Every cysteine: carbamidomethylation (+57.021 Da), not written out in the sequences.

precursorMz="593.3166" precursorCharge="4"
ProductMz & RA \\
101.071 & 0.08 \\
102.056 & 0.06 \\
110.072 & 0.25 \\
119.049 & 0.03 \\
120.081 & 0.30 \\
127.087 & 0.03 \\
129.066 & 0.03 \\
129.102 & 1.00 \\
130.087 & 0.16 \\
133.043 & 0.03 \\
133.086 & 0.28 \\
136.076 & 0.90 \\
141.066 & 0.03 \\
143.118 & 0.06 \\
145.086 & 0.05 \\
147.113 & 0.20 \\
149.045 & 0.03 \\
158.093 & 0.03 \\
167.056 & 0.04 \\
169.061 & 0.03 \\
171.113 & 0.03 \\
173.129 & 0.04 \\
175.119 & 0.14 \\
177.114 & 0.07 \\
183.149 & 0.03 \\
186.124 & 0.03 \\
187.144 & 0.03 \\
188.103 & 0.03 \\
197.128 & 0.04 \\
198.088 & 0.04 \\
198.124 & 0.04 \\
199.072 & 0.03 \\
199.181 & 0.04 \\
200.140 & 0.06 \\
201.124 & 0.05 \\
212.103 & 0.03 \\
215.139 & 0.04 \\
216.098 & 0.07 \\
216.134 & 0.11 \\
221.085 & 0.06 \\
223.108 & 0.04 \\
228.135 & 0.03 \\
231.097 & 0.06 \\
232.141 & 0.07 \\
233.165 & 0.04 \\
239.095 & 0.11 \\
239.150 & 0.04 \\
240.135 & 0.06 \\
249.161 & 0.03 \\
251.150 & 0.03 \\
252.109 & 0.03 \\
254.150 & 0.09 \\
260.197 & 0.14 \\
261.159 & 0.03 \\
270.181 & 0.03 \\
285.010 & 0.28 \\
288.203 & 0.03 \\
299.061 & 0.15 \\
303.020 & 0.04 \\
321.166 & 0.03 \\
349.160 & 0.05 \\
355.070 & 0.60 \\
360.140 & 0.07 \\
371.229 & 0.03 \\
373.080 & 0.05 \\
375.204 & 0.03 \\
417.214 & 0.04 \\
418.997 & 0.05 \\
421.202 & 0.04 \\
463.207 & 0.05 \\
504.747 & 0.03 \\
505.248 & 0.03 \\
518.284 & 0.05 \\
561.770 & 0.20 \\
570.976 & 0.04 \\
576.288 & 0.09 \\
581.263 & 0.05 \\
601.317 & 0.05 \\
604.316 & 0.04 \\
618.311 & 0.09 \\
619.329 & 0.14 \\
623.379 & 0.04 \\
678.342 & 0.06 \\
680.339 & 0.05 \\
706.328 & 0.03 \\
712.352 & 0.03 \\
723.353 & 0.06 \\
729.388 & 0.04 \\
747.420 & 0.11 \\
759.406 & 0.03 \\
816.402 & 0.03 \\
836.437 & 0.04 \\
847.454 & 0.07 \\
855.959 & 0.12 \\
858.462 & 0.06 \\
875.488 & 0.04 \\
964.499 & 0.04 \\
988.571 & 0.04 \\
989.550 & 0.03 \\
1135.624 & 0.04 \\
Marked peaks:
147.113,y1+ +K
260.197,y2+ +L
518.284,y4+ +EE
619.329,y5+ +T
747.420,y6+ +K
875.488,y7+ +Q
988.571,y8+ +I
1135.624,y9+ +F
855.959,y15++
570.976,y15+++
169.061,b2+ +(-17.03)-QG
504.747,b10++
561.770,b11++ +N
618.311,b12++ +L
129.102,y1-H2O+
130.087,y1-NH3+
371.229,y3-H2O+
601.317,y5-H2O+
858.462,y7-NH3+
847.454,y15-NH3++
141.066,a2+
254.150,a3+
212.103,internal PGG
252.109,internal GGH
349.160,internal PGGH
360.140,internal TEE
375.204,internal NLF
463.207,internal PGGHN
576.288,internal PGGHNL
101.071,immonium Q
102.056,immonium E
110.072,immonium H
120.081,immonium F
136.076,immonium Y
505.248,b10++ M+1
Best hit: (-17.03)-QGIYSKPGGHNLFIQKTEELK (prob. 0.99)
Molecular formula: C108H168N28O32 | Theoretical neutral mass: 2369.2379 Da | Mass error: -0.3 ppm | Protein: Guanylate-binding protein 5 (GBP5, Q96PP8) | Position in protein: 422-442 | Organism: Homo sapiens | Measured neutral mass: 2369.237 Da | Residues whose order the peaks leave open: Q1-G2, I3-K6, P7-H10

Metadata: Sample species: Homo sapiens. The sample: material: peripheral blood mononuclear cells; treatment: inflammatory stimulation; extract: cytoplasmic protein fraction; method: Q Exactive, shotgun LC-MS/MS. Digestion of the proteins employed trypsin. Fragmentation technique: HCD.